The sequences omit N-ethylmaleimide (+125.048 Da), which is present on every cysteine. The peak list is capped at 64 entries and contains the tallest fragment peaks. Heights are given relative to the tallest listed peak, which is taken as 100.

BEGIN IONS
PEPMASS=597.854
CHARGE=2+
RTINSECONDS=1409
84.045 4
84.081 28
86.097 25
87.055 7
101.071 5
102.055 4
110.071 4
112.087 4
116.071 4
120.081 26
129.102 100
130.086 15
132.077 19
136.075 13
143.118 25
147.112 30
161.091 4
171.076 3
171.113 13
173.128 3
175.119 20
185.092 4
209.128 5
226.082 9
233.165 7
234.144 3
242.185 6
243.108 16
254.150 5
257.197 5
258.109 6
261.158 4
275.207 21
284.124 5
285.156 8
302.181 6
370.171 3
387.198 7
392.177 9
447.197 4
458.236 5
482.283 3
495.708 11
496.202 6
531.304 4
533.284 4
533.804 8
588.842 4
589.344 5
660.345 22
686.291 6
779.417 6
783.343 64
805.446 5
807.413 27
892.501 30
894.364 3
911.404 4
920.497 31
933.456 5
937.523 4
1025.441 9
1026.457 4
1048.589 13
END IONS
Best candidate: RVFQEFIKK, probability 0.99
Formula: C57H91N15O13 | Theoretical neutral mass: 1193.6921 Da | Intensity explained: 53% | Measured neutral mass: 1193.693 Da
Peaks accounted for: 84.05 E-18 immonium | 84.08 K-17 immonium | 86.10 L/I immonium | 101.07 Q immonium | 102.06 E immonium | 112.09 R-17 immonium | 120.08 F immonium | 129.10 y1-18 | 130.09 y1-17 | 147.11 y1 | 257.20 y2-18 | 275.21 y2 | 531.30 b4 | 588.84 prec-18^2 | 589.34 prec-17^2 | 660.35 b5 | 779.42 a6 | 807.41 b6 | 892.50 a7 | 920.50 b7 | 1048.59 b8
Looks chimeric with: AVNQPCAPDR (2+, m/z 598.28): 171.11 b2 | 175.12 y1 | 285.16 b3 | 387.20 y3 | 458.24 y4 | 686.29 y5 | 783.34 y6 | 911.40 y7 | 1025.44 y8

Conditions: The analysed material came from Rattus norvegicus. Digest: trypsin. The instrument used was Q Exactive HF.